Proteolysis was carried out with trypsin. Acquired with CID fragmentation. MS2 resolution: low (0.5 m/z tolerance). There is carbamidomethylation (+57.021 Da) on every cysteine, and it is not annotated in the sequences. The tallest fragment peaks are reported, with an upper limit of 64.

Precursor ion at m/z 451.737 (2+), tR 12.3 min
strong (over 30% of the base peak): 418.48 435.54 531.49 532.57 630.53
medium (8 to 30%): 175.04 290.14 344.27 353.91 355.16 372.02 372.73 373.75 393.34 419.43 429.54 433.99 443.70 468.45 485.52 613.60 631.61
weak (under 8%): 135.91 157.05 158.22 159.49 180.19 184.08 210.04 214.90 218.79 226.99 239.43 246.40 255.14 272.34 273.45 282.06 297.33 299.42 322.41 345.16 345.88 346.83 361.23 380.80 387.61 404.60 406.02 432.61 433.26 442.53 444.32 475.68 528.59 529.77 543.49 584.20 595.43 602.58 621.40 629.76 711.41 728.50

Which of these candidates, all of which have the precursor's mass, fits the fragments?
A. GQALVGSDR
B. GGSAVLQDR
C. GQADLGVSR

Option B: GGSAVLQDR. A count of matched b and y ions gives 5 for A, 10 for B and 8 for C.

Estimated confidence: confident
Annotated peaks: y1 (175.04) | y2-18 (272.34) | y2 (290.14) | y3 (418.48) | b6 (485.52) | y4 (531.49) | y4+i (532.57) | b7-18 (595.43) | b7 (613.60) | y5 (630.53) | y5+i (631.61) | b8-17 (711.41) | b8 (728.50)